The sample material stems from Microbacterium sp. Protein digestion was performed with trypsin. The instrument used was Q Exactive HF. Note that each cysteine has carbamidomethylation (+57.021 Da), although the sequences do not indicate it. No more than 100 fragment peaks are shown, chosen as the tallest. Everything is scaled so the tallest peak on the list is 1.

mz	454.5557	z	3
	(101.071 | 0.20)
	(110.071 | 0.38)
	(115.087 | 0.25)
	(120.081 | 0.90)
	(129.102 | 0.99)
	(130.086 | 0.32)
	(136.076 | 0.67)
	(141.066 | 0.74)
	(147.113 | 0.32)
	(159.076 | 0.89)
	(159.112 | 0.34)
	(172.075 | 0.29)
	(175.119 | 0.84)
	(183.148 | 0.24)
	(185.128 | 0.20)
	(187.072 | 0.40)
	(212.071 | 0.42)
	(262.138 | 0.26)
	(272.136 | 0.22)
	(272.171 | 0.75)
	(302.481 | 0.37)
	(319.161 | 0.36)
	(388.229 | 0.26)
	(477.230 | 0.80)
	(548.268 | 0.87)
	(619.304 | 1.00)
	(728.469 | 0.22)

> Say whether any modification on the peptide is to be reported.
The answer is no.

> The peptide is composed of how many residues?
The peptide is 15 residues long.

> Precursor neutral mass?
Mass (neutral) 1360.645 Da, computed as (m/z − 1.00728) × 3.

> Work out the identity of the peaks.
619.304: y7
129.102: y1-H2O
159.076: a2
548.268: y6
477.230: y5
187.072: b2
319.161: y3
130.086: y1-NH3
147.113: y1
262.138: y2

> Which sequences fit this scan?
- ADSVDAALAASAGDK	near certain, 99%